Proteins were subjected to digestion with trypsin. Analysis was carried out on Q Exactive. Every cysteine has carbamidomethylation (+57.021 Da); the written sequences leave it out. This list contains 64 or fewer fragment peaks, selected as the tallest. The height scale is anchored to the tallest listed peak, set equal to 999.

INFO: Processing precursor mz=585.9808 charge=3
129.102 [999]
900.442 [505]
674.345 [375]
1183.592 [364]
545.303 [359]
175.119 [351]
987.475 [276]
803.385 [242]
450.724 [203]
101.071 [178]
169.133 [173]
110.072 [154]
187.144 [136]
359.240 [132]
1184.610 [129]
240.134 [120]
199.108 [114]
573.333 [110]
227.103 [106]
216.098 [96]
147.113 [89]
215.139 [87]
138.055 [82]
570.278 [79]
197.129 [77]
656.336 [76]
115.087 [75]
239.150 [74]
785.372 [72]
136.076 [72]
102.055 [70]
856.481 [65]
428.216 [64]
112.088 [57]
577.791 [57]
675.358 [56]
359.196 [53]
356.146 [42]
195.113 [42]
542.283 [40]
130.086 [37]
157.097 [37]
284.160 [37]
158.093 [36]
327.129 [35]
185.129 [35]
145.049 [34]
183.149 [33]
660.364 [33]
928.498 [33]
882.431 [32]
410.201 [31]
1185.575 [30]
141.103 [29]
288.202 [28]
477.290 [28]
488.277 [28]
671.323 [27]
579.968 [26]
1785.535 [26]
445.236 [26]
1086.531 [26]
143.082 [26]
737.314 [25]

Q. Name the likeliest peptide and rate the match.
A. KTSQKPVSPEEGEALR (confidence 99%)

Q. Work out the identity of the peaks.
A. 175.119 y1 | 288.202 y2 | 359.240 y3 | 488.277 y4 | 545.303 y5 | 674.345 y6 | 803.385 y7 | 900.442 y8 | 450.724 y8^2 | 987.475 y9 | 1086.531 y10 | 1183.592 y11 | 656.336 y12^2 | 445.236 b4 | 573.333 b5 | 856.481 b8 | 158.093 y1-NH3 | 785.372 y7-H2O | 882.431 y8-H2O | 428.216 b4-NH3 | 579.968 precursor-H2O^3 | 169.133 PV-CO internal | 185.129 AL internal | 197.129 PV internal | 199.108 PE-CO internal | 216.098 SQ internal | 227.103 PE internal | 284.160 PVS internal | 356.146 PEE internal | 101.071 Q immonium | 102.055 E immonium | 112.088 R-NH3 immonium

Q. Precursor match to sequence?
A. We calculate m/z 585.9794, so the error is +2.4 ppm.